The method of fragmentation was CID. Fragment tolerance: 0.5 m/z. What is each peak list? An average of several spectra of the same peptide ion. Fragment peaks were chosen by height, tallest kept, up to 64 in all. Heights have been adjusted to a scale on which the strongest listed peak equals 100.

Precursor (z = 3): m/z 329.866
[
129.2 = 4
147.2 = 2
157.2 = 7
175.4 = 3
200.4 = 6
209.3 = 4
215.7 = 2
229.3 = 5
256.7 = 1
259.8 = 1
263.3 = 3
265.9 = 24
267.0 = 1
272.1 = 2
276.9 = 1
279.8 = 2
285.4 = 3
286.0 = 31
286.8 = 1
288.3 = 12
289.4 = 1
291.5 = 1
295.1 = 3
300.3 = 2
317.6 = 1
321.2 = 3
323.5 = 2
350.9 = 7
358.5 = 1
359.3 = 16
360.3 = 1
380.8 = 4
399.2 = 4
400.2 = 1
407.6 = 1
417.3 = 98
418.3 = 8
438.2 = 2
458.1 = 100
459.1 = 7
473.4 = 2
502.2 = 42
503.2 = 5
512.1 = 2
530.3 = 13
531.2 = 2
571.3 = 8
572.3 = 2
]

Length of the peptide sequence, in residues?
Its length is 9 residues.

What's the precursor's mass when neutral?
That works out to 986.576 Da: (m/z − 1.00728) × 3.

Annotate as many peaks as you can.
  359.3 y3
  458.1 y4
  286.0 y5++
  417.3 b4
  209.3 b4++
  530.3 b5
  265.9 b5++
  157.2 y1-H2O
  288.3 y2 or b3
  360.3 y3 isotope
  418.3 b4 isotope
  459.1 y4 isotope
  531.2 b5 isotope

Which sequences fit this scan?
SLSELVAIR, very strong, 99%

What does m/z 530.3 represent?
m/z 530.3 is due to b5, that is, the first 5 residues (SLSEL), charge 1+.

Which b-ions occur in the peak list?
b4 and b5.

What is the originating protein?
Putative frv operon regulatory protein (frvR, P32152), residues 382 to 390.